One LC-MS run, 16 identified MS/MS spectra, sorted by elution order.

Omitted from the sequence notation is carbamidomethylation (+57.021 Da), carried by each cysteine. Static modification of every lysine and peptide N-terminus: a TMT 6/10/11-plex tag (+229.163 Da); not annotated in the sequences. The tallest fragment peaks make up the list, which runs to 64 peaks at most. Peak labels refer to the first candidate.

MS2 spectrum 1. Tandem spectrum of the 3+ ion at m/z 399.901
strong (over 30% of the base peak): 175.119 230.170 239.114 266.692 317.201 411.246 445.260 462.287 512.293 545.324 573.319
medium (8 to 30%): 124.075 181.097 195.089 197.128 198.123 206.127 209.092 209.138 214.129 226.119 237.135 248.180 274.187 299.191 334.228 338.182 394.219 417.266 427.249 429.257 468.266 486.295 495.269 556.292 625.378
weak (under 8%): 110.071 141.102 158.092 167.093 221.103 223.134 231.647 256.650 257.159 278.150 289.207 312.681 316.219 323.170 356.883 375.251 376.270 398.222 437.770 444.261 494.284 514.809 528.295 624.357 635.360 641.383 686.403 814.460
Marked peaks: 175.12 is y1+ +R; 274.19 is y2+ +V; 411.25 is y3+ +H; 206.13 is y3++; 512.29 is y4+ +T; 256.65 is y4++; 625.38 is y5+ +I; 317.20 is b1+ +S; 445.26 is b2+ +Q; 573.32 is b3+ +Q; 686.40 is b4+ +I; 158.09 is y1-NH3+; 257.16 is y2-NH3+; 494.28 is y4-H2O+; 495.27 is y4-NH3+; 427.25 is b2-H2O+; 556.29 is b3-NH3+; 289.21 is a1+; 417.27 is a2+; 545.32 is a3+; 209.14 is HV-CO internal; 221.10 is TH-H2O internal; 237.14 is HV internal; 239.11 is TH internal; 338.18 is THV internal; 110.07 is immonium H; 230.17 is tag ion
Suggested sequence: SQQITHVR - firm
Share of listed intensity explained: 62%
Order not fixed by the main ion series: none

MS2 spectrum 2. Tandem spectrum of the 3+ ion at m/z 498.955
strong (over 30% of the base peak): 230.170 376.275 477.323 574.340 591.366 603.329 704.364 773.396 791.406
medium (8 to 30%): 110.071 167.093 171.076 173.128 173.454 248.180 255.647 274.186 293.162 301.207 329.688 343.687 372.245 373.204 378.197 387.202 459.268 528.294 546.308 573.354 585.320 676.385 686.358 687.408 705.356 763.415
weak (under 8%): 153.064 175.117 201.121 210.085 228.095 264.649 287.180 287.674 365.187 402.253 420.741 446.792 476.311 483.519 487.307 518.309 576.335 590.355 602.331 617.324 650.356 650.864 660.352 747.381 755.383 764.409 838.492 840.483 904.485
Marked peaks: 376.28 is y1+ +K; 477.32 is y2+ +T; 591.37 is y3+ +N; 301.21 is b1+ +A; 372.25 is b2+ +A; 546.31 is b4+ +SS; 603.33 is b5+ +G; 791.41 is b7+ +TS; 904.49 is b8+ +L; 573.35 is y3-H2O+; 574.34 is y3-NH3+; 287.18 is y3-H2O++; 287.67 is y3-NH3++; 528.29 is b4-H2O+; 585.32 is b5-H2O+; 686.36 is b6-H2O+; 773.40 is b7-H2O+; 518.31 is a4+; 763.42 is a7+; 173.13 is SL-CO internal; 201.12 is SL internal; 230.17 is tag ion
Suggested sequence: AASSGTSLNTK - firm
Share of listed intensity explained: 64%
Order not fixed by the main ion series: T6-S7

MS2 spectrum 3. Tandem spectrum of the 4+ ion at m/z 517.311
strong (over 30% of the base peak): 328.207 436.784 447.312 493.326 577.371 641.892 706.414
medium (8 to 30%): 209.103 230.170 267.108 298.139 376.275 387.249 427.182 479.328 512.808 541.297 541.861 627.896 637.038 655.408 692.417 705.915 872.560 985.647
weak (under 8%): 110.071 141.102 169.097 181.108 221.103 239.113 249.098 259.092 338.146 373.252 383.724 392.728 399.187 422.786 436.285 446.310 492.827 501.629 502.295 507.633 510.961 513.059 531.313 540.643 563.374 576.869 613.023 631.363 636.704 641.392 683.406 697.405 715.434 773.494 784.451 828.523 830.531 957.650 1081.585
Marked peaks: 376.28 is y1+ +K; 447.31 is y2+ +A; 655.41 is y4+ +HA; 328.21 is y4++; 784.45 is y5+ +E; 392.73 is y5++; 1081.59 is y8+ +PAE; 541.30 is y8++; 773.49 is b3+ +GKE; 387.25 is b3++; 872.56 is b4+ +V; 436.78 is b4++; 985.65 is b5+ +I; 493.33 is b5++; 577.37 is b7++ +PA; 641.89 is b8++ +E; 706.41 is b9++ +E; 540.64 is b11+++ +HA; 383.72 is y5-H2O++; 697.41 is b9-H2O++; 957.65 is a5+; 512.81 is precursor-H2O++++; 513.06 is precursor-NH3++++; 141.10 is PA-CO internal; 169.10 is PA internal; 181.11 is HA-CO internal; 209.10 is HA internal; 239.11 is EH-CO internal; 249.10 is EH-H2O internal; 259.09 is EE internal; 267.11 is EH internal; 298.14 is PAE internal; 338.15 is EHA internal; 427.18 is PAEE internal; 110.07 is immonium H; 230.17 is tag ion
Suggested sequence: GKEVIPAEEHAAK - firm
Share of listed intensity explained: 81%
Order not fixed by the main ion series: G1-E3, P6-A7, H10-A11

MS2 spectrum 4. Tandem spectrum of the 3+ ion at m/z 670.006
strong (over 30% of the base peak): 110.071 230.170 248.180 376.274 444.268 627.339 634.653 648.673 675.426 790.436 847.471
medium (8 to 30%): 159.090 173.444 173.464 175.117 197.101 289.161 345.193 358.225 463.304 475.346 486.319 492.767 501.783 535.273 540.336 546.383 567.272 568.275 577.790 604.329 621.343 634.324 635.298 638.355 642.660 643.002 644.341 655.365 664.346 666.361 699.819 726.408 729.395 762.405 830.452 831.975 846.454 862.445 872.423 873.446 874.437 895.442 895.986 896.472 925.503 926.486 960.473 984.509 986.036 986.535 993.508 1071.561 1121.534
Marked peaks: 376.27 is y1+ +K; 475.35 is y2+ +V; 546.38 is y3+ +A; 675.43 is y4+ +E; 790.44 is y5+ +D; 847.47 is y6+ +G; 492.77 is y7++ +H; 1071.56 is y8+ +S; 358.23 is b1+ +Q; 604.33 is b3+ +M[Oxidation]V; 830.45 is y6-NH3+; 540.34 is b3-CH4SO+; 726.41 is b4-CH4SO+; 873.45 is b5-CH4SO+; 960.47 is b6-CH4SO+; 648.67 is precursor-CH4SO+++; 110.07 is immonium H; 159.09 is immonium W; 230.17 is tag ion
Suggested sequence: QM[Oxidation]VWM[Oxidation]SHGDEAVK - firm
Share of listed intensity explained: 43%
Order not fixed by the main ion series: M2-V3, W4-M5

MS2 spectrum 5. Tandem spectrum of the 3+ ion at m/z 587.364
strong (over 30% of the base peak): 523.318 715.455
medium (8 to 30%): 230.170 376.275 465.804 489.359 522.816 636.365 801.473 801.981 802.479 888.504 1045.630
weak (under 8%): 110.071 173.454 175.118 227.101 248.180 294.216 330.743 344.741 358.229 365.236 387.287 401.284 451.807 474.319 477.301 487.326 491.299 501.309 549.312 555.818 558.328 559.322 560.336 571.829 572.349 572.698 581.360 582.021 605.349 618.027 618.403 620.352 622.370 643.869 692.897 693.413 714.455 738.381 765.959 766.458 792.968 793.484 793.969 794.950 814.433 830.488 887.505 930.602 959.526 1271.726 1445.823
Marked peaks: 376.28 is y1+ +K; 489.36 is y2+ +I; 618.40 is y3+ +E; 715.46 is y4+ +P; 358.23 is y4++; 830.49 is y5+ +D; 959.53 is y6+ +E; 294.22 is b1++ +K; 344.74 is b2++ +T; 401.28 is b3++ +I; 930.60 is b4+ +E; 465.80 is b4++; 1045.63 is b5+ +D; 523.32 is b5++; 1271.73 is b7+ +PE; 636.37 is b7++; 581.36 is precursor-H2O+++; 227.10 is PE internal; 230.17 is tag ion
Suggested sequence: KTIEDPEIK - firm
Share of listed intensity explained: 59%
Protein match: ERBB-3 BINDING PROTEIN 1 (EBP1, Q96327)
Protein's organism: Arabidopsis thaliana
Order not fixed by the main ion series: none

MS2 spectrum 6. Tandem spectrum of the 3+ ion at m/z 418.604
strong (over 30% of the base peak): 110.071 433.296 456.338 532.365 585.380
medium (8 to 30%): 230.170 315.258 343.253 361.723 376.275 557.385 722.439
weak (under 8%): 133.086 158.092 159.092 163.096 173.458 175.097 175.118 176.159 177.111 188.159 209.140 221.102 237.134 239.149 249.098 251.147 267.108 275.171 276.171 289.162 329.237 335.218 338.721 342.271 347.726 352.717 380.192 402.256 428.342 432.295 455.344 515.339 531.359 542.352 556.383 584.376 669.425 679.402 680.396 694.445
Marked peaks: 376.28 is y1+ +K; 433.30 is y2+ +G; 532.37 is y3+ +V; 669.43 is y4+ +H; 335.22 is y4++; 343.25 is b1+ +I; 456.34 is b2+ +L; 585.38 is b3+ +E; 722.44 is b4+ +H; 361.72 is b4++; 515.34 is y3-NH3+; 352.72 is b4-H2O++; 402.26 is b5-H2O++; 315.26 is a1+; 428.34 is a2+; 557.39 is a3+; 694.45 is a4+; 209.14 is HV-CO internal; 237.13 is HV internal; 249.10 is EH-H2O internal; 267.11 is EH internal; 380.19 is LEH internal; 110.07 is immonium H; 230.17 is tag ion
Suggested sequence: ILEHVGK - firm
Share of listed intensity explained: 89%
Order not fixed by the main ion series: none

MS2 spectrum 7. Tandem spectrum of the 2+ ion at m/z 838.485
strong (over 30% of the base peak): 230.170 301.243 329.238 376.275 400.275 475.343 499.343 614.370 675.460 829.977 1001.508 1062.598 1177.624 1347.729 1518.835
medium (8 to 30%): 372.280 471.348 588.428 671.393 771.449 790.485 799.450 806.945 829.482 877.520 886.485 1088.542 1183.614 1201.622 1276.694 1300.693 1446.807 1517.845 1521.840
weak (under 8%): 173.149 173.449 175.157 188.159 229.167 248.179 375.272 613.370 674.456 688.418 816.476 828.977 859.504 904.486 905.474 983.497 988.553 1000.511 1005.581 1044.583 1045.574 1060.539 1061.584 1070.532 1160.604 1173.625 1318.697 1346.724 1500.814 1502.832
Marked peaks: 376.28 is y1+ +K; 475.34 is y2+ +V; 588.43 is y3+ +I; 675.46 is y4+ +S; 790.49 is y5+ +D; 877.52 is y6+ +S; 1005.58 is y7+ +Q; 1062.60 is y8+ +G; 1177.62 is y9+ +D; 1276.69 is y10+ +V; 1347.73 is y11+ +A; 329.24 is b1+ +V; 400.28 is b2+ +A; 499.34 is b3+ +V; 614.37 is b4+ +D; 671.39 is b5+ +G; 799.45 is b6+ +Q; 886.49 is b7+ +S; 1001.51 is b8+ +D; 1088.54 is b9+ +S; 1201.62 is b10+ +I; 1300.69 is b11+ +V; 859.50 is y6-H2O+; 988.55 is y7-NH3+; 1044.58 is y8-H2O+; 1045.57 is y8-NH3+; 1160.60 is y9-NH3+; 983.50 is b8-H2O+; 1070.53 is b9-H2O+; 1183.61 is b10-H2O+; 301.24 is a1+; 372.28 is a2+; 471.35 is a3+; 1060.54 is a9+; 1173.63 is a10+; 829.48 is precursor-H2O++; 829.98 is precursor-NH3++; 230.17 is tag ion
Suggested sequence: VAVDGQSDSIVK - firm
Share of listed intensity explained: 84%
Order not fixed by the main ion series: none

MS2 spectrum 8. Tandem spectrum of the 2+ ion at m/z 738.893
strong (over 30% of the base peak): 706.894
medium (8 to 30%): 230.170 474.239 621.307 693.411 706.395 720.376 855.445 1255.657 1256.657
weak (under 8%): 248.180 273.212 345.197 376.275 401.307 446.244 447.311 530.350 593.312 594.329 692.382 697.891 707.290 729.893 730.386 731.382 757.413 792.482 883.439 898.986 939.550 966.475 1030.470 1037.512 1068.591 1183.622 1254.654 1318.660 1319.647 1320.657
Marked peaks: 376.28 is y1+ +K; 447.31 is y2+ +A; 757.41 is y4+ +YM[Oxidation]; 345.20 is b1+ +D; 474.24 is b2+ +E; 621.31 is b3+ +F; 720.38 is b4+ +V; 883.44 is b5+ +Y; 1030.47 is b6+ +M[Oxidation]; 530.35 is y3-CH4SO+; 693.41 is y4-CH4SO+; 792.48 is y5-CH4SO+; 939.55 is y6-CH4SO+; 1068.59 is y7-CH4SO+; 966.48 is b6-CH4SO+; 1037.51 is b7-CH4SO+; 446.24 is a2+; 593.31 is a3+; 692.38 is a4+; 855.45 is a5+; 706.89 is precursor-CH4SO++; 729.89 is precursor-H2O++; 730.39 is precursor-NH3++; 230.17 is tag ion
Suggested sequence: DEFVYM[Oxidation]AK - firm
Share of listed intensity explained: 79%
Order not fixed by the main ion series: none

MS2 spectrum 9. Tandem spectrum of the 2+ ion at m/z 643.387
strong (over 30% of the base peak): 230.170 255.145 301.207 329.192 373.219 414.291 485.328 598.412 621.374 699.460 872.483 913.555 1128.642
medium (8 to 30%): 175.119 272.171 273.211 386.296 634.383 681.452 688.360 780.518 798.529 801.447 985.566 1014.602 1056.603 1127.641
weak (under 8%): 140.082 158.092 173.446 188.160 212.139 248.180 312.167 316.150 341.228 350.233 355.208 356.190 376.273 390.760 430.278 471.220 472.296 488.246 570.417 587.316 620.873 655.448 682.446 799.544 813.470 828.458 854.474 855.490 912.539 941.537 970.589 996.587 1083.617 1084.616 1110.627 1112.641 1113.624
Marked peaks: 175.12 is y1+ +R; 272.17 is y2+ +P; 373.22 is y3+ +T; 488.25 is y4+ +D; 587.32 is y5+ +V; 688.36 is y6+ +T; 801.45 is y7+ +L; 872.48 is y8+ +A; 985.57 is y9+ +I; 301.21 is b1+ +A; 414.29 is b2+ +I; 485.33 is b3+ +A; 598.41 is b4+ +L; 699.46 is b5+ +T; 798.53 is b6+ +V; 913.56 is b7+ +D; 1014.60 is b8+ +T; 158.09 is y1-NH3+; 255.15 is y2-NH3+; 355.21 is y3-H2O+; 356.19 is y3-NH3+; 471.22 is y4-NH3+; 854.47 is y8-H2O+; 681.45 is b5-H2O+; 780.52 is b6-H2O+; 996.59 is b8-H2O+; 273.21 is a1+; 386.30 is a2+; 570.42 is a4+; 634.38 is precursor-H2O++; 316.15 is TVD internal; 230.17 is tag ion
Suggested sequence: AIALTVDTPR - firm
Share of listed intensity explained: 71%
Order not fixed by the main ion series: none

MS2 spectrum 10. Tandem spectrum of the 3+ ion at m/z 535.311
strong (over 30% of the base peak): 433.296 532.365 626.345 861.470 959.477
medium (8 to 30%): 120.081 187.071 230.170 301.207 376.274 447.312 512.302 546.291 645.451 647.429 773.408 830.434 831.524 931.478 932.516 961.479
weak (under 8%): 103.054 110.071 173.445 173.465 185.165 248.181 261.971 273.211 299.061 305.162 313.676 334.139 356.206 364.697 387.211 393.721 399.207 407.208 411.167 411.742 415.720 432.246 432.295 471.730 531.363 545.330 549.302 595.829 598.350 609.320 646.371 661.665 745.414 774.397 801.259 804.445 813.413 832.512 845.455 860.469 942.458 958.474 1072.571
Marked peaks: 376.27 is y1+ +K; 433.30 is y2+ +G; 532.37 is y3+ +V; 645.45 is y4+ +I; 301.21 is b1+ +A; 512.30 is b3+ +PN; 626.35 is b4+ +N; 773.41 is b5+ +F; 830.43 is b6+ +G; 959.48 is b7+ +E; 609.32 is b4-NH3+; 813.41 is b6-NH3+; 942.46 is b7-NH3+; 273.21 is a1+; 598.35 is a4+; 745.41 is a5+; 931.48 is a7+; 187.07 is GE internal; 334.14 is FGE internal; 120.08 is immonium F; 230.17 is tag ion
Suggested sequence: APNNFGEIVGK - firm
Share of listed intensity explained: 66%
Order not fixed by the main ion series: P2-N3

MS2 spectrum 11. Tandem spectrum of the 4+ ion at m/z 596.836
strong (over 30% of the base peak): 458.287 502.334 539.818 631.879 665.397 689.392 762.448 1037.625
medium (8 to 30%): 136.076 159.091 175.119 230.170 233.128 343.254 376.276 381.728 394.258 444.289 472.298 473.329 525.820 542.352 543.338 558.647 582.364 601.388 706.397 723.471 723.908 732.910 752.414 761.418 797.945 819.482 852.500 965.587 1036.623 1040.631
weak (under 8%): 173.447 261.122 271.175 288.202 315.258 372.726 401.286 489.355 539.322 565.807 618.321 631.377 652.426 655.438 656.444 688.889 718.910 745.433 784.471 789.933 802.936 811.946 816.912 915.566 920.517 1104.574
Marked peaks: 175.12 is y1+ +R; 288.20 is y2+ +I; 401.29 is y3+ +I; 502.33 is y4+ +T; 665.40 is y5+ +Y; 762.45 is y6+ +P; 381.73 is y6++; 920.52 is y8+ +GT; 394.26 is b3++ +KAE; 915.57 is b4+ +Q; 458.29 is b4++; 539.82 is b5++ +Y; 631.88 is b7++ +LA; 689.39 is b8++ +D; 732.91 is b9++ +S; 761.42 is b10++ +G; 811.95 is b11++ +T; 271.18 is y2-NH3+; 372.73 is y6-H2O++; 1104.57 is y10-H2O+; 723.91 is b9-H2O++; 752.41 is b10-H2O++; 802.94 is b11-H2O++; 233.13 is PY-CO internal; 261.12 is PY internal; 136.08 is immonium Y; 230.17 is tag ion
Suggested sequence: KAEQYLADSGTPYTIIR - firm
Share of listed intensity explained: 64%
Order not fixed by the main ion series: K1-E3, L6-A7
Another precursor seems to contribute: NVVIEQSWGAPK (3+, m/z 596.01): 376.28 is y1+; 473.33 is y2+; 542.35 is b3+; 601.39 is y4+; 655.44 is b4+; 784.47 is b5+

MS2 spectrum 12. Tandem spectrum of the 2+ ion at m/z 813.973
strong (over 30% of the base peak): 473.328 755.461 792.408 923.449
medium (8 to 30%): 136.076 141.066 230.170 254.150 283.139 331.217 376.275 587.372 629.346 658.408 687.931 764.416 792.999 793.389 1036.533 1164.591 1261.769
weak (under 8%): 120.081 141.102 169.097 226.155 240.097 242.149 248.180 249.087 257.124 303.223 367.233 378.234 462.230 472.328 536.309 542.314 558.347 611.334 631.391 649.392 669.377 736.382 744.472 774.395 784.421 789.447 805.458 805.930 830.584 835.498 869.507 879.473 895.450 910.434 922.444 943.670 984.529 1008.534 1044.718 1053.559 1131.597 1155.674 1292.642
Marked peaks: 376.28 is y1+ +K; 536.31 is y2+ +C; 649.39 is y3+ +L; 835.50 is y5+ +SV; 331.22 is b1+ +T; 558.35 is b3+ +LN; 879.47 is b6+ +AYS; 303.22 is a1+; 805.46 is precursor-NH3++; 136.08 is immonium Y; 230.17 is tag ion
Suggested sequence: TLNAYSVLCK - good
Share of listed intensity explained: 15%
Order not fixed by the main ion series: L2-N3, A4-Y5

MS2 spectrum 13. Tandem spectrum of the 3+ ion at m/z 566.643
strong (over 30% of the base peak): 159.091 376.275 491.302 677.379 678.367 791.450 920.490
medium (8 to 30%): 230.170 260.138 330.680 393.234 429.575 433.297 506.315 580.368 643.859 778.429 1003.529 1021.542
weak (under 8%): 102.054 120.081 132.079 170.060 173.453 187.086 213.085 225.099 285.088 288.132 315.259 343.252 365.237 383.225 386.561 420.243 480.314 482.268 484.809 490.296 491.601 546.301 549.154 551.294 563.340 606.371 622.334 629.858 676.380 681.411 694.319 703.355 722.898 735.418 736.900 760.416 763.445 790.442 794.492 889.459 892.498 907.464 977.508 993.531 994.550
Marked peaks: 376.28 is y1+ +K; 491.30 is y2+ +D; 677.38 is y3+ +W; 778.43 is y4+ +T; 907.46 is y5+ +E; 393.23 is b1+ +Y; 506.32 is b2+ +L; 563.34 is b3+ +G; 678.37 is b4+ +D; 791.45 is b5+ +L; 920.49 is b6+ +E; 1021.54 is b7+ +T; 330.68 is y3-NH3++; 760.42 is y4-H2O+; 889.46 is y5-H2O+; 1003.53 is b7-H2O+; 365.24 is a1+; 892.50 is a6+; 260.14 is TW-CO internal; 288.13 is TW internal; 102.05 is immonium E; 159.09 is immonium W; 230.17 is tag ion
Suggested sequence: YLGDLETWDK - firm
Share of listed intensity explained: 74%
Order not fixed by the main ion series: none

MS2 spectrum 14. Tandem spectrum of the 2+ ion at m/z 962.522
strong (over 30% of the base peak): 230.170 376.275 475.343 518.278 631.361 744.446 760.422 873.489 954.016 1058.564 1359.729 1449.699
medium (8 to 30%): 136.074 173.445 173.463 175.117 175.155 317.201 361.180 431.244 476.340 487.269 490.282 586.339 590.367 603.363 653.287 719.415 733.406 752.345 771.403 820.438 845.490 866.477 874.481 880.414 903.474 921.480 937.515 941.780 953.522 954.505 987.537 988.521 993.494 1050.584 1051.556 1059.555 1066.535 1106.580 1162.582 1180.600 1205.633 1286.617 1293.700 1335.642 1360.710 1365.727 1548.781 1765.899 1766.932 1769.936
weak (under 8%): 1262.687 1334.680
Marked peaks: 376.28 is y1+ +K; 475.34 is y2+ +V; 590.37 is y3+ +D; 719.42 is y4+ +E; 866.48 is y5+ +F; 937.52 is y6+ +A; 1051.56 is y7+ +N; 1180.60 is y8+ +E; 1293.70 is y9+ +L; 317.20 is b1+ +S; 431.24 is b2+ +N; 518.28 is b3+ +S; 631.36 is b4+ +I; 744.45 is b5+ +L; 873.49 is b6+ +E; 987.54 is b7+ +N; 1058.56 is b8+ +A; 1205.63 is b9+ +F; 1334.68 is b10+ +E; 1449.70 is b11+ +D; 1548.78 is b12+ +V; 1162.58 is y8-H2O+; 490.28 is a3+; 603.36 is a4+; 845.49 is a6+; 953.52 is precursor-H2O++; 954.02 is precursor-NH3++; 230.17 is tag ion
Suggested sequence: SNSILENAFEDVK - firm
Share of listed intensity explained: 60%
Order not fixed by the main ion series: none
Another precursor seems to contribute: EQVFSTYSDNQPGVLIQVYEGER (3+, m/z 963.15): 175.12 is y1+; 361.18 is y3+; 487.27 is b2+; 586.34 is b3+; 653.29 is y5+; 733.41 is b4+; 820.44 is b5+; 880.41 is y7+; 993.49 is y8+; 1106.58 is y9+; 1286.62 is b9+; 1359.73 is y12+

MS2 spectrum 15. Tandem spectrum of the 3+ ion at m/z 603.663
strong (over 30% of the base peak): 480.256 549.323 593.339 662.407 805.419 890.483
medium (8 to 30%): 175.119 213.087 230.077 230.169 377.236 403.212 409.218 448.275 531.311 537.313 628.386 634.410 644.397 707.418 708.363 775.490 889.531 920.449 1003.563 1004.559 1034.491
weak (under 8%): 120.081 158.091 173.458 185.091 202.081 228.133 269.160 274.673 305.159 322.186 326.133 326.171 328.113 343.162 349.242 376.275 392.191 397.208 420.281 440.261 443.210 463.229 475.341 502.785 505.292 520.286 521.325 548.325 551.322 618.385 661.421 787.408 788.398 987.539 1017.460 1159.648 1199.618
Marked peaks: 175.12 is y1+ +R; 322.19 is y2+ +F; 409.22 is y3+ +S; 480.26 is y4+ +A; 593.34 is y5+ +L; 708.36 is y6+ +D; 805.42 is y7+ +P; 403.21 is y7++; 920.45 is y8+ +D; 1034.49 is y9+ +N; 377.24 is b1+ +F; 448.28 is b2+ +A; 549.32 is b3+ +T; 662.41 is b4+ +I; 775.49 is b5+ +L; 889.53 is b6+ +N; 1004.56 is b7+ +D; 158.09 is y1-NH3+; 305.16 is y2-NH3+; 392.19 is y3-NH3+; 463.23 is y4-NH3+; 787.41 is y7-H2O+; 788.40 is y7-NH3+; 1017.46 is y9-NH3+; 531.31 is b3-H2O+; 644.40 is b4-H2O+; 987.54 is b7-NH3+; 1199.62 is b9-NH3+; 349.24 is a1+; 420.28 is a2+; 521.33 is a3+; 634.41 is a4+; 185.09 is DP-CO internal; 202.08 is ND-CO internal; 213.09 is DP internal; 228.13 is LN internal; 230.08 is ND internal; 326.17 is PDL internal; 328.11 is DPD internal; 343.16 is LND internal; 397.21 is PDLA internal; 120.08 is immonium F; 230.17 is tag ion
Suggested sequence: FATILNDPDLASFR - firm
Share of listed intensity explained: 82%
Order not fixed by the main ion series: none
Another precursor seems to contribute: VLGEFDLVGIPPAPR (3+, m/z 603.69): 440.26 is y4+; 537.31 is y5+; 628.39 is b4+; 707.42 is y7+; 890.48 is b6+; 1003.56 is b7+; 1159.65 is b9+

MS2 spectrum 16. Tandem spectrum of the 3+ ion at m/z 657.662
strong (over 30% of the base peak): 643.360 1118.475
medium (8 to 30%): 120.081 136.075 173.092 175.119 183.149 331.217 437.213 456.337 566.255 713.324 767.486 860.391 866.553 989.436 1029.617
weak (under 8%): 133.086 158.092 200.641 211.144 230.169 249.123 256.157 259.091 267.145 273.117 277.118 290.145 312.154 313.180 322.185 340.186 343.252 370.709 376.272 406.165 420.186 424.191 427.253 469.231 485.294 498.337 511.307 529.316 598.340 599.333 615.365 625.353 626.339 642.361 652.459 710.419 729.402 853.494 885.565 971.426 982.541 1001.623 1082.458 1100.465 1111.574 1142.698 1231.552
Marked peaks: 175.12 is y1+ +R; 290.15 is y2+ +D; 437.21 is y3+ +F; 566.26 is y4+ +E; 713.32 is y5+ +F; 860.39 is y6+ +F; 989.44 is y7+ +E; 1118.48 is y8+ +E; 1231.55 is y9+ +L; 331.22 is b1+ +T; 529.32 is b3+ +PT; 643.36 is b4+ +N; 853.49 is b6+ +PL; 982.54 is b7+ +E; 1111.57 is b8+ +E; 158.09 is y1-NH3+; 273.12 is y2-NH3+; 420.19 is y3-NH3+; 971.43 is y7-H2O+; 1100.47 is y8-H2O+; 511.31 is b3-H2O+; 625.35 is b4-H2O+; 626.34 is b4-NH3+; 615.37 is a4+; 183.15 is PL-CO internal; 211.14 is PL internal; 249.12 is EF-CO internal; 259.09 is EE internal; 277.12 is EF internal; 340.19 is PLE internal; 469.23 is PLEE internal; 120.08 is immonium F; 230.17 is tag ion
Suggested sequence: TPTNPLEEFFEFDR - firm
Share of listed intensity explained: 64%
Order not fixed by the main ion series: P2-T3

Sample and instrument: Material from Arabidopsis thaliana was analysed. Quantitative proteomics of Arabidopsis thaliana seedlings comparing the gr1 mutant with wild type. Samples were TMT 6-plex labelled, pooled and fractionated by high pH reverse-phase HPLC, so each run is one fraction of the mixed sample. Sample details: material: seedling. Protease used: trypsin. Spectra were acquired by HCD fragmentation; the instrument was Q Exactive.